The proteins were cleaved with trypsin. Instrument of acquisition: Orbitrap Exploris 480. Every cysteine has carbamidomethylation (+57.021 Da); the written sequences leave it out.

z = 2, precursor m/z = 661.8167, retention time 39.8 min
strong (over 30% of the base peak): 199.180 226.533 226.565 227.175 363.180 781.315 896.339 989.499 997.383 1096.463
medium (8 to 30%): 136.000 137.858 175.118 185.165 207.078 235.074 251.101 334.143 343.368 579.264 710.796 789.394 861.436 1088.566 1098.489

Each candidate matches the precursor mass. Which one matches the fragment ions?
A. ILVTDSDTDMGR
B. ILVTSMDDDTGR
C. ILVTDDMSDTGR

(A)

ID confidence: near certain
Identified fragments: 175.118 = y1, 199.180 = a2, 227.175 = b2, 363.180 = y3, 579.264 = y5, 781.315 = y7, 896.339 = y8, 997.383 = y9, 1096.463 = y10